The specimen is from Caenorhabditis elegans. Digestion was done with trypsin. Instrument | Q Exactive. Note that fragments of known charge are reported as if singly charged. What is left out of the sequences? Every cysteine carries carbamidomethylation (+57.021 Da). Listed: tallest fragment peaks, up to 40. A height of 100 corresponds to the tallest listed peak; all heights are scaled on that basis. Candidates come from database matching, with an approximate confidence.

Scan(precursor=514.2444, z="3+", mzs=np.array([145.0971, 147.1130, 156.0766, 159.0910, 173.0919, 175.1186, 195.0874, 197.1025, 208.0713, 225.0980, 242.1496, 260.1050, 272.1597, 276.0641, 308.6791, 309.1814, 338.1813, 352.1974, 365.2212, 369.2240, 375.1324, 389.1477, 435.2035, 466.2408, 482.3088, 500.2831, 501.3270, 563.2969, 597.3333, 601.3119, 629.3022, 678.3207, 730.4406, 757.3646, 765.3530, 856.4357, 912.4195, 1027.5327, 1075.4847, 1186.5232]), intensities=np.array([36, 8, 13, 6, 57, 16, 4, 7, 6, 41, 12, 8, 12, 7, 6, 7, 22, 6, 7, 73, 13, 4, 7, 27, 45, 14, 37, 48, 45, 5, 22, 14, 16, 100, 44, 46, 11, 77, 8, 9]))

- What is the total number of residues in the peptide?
  It has 12 residues.

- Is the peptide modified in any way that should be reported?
  No, there is none to report.

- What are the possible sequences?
  SHLQYFSDMREK 99%

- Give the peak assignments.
  147.1130 y1 | 563.2969 y4 | 678.3207 y5 | 765.3530 y6 | 912.4195 y7 | 1075.4847 y8 | 225.0980 b2 | 338.1813 b3 | 466.2408 b4 | 629.3022 b5 | 1186.5232 y9-NH3 | 197.1025 a2 | 601.3119 a5